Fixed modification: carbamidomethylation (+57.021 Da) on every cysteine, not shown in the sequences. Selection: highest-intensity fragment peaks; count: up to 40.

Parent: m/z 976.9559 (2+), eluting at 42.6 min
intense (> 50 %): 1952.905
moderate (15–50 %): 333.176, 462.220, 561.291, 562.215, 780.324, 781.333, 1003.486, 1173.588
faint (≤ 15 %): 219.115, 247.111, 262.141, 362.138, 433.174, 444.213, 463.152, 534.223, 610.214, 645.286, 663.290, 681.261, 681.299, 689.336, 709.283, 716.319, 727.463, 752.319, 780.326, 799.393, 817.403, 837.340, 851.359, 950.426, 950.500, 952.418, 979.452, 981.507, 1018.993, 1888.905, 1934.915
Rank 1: M[Oxidation]VDAEFAGIWQQVEADK
Assignment confidence: 0.99
Molecular formula: C86H129N21O29S; Calculated mass: 1951.8986 Da; Error: -0.7 ppm; Explained intensity: 83%; Protein: Trigger factor (tig, B8GX17); Position in protein: 312-328; Precursor neutral mass: 1951.897 Da; Stretches of unproven order: M1-V2, D16-K17
Assigned peaks:
y2: 262.141
y3: 333.176
y4: 462.220
y5: 561.291
y6: 689.336
y7: 817.403
y8: 1003.486
y10: 1173.588
b2: 247.111
b3: 362.138
b4: 433.174
b5: 562.215
b6: 709.283
b7: 780.324
b8: 837.340
b9: 950.426
y4-H2O: 444.213
y7-H2O: 799.393
b6-CH4SO: 645.286
b7-CH4SO: 716.319
a2: 219.115
a5: 534.223
p: 1952.905
b7 iso1: 781.333

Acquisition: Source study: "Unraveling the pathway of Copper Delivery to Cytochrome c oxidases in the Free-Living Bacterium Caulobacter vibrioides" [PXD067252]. Biological source: Caulobacter vibrioides NA1000. Sample conditions: strain: NA1000; material: whole cells. The protease here was trypsin. Acquisition instrument: timsTOF Pro.